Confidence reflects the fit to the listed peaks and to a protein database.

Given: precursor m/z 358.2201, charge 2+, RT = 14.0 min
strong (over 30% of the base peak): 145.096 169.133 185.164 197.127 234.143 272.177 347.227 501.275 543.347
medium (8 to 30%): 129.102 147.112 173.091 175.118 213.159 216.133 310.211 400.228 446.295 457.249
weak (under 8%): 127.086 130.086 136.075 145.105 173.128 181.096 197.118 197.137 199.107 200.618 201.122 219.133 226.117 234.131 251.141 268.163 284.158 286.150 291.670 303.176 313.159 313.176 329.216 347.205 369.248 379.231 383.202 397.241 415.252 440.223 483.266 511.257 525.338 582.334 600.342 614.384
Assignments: 145.096 [a2], 197.127 [internal PV], 543.347 [y5], 169.133 [internal PV-CO], 347.227 [y3], 272.177 [y5++], 234.143 [y2], 185.164 [internal VI-CO], 173.091 [b2], 446.295 [y4], 147.112 [y1], 310.211 [internal PVI], 129.102 [y1-H2O], 216.133 [y2-H2O], 213.159 [internal VI], 201.122 [internal IS], 397.241 [internal PVIS], 130.086 [y1-NH3], 329.216 [y3-H2O], 525.338 [y5-H2O], 614.384 [y6], 173.128 [internal IS-CO], 268.163 [internal APV]
Best match: TAPVISK
Estimated confidence: 99%
Close rivals: none
Chemical formula: C32H58N8O10
Precursor error: -2.7 ppm
Intensity explained: 80%
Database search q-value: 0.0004
Protein's organism: Saccharomyces cerevisiae
Order not fixed by the main ion series: none

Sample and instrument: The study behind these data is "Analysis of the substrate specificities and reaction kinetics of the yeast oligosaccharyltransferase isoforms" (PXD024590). Species of origin: Saccharomyces cerevisiae. The study compares the two isoforms of the yeast oligosaccharyltransferase complex, containing either Ost3p or Ost6p, purified from engineered strains that express only one isoform. Mass spectrometry of the purified complexes measured glycosylation site occupancy (after EndoH treatment) and site-specific glycan profiles on the complex glycoproteins Stt3p, Wbp1p and Ost1p. Kinetic assays with synthetic peptides and lipid-linked oligosaccharides were done separately by UPLC. Sample conditions: strain: BY4742 derivative; material: purified oligosaccharyltransferase complex; genotype: OST3 complex only (ost6 deletion, OST3 overexpression, OST4-1D4 tag); extract: tryptic peptides, EndoH deglycosylated. The proteins were cleaved with trypsin. Instrument = Q Exactive; fragmentation = HCD.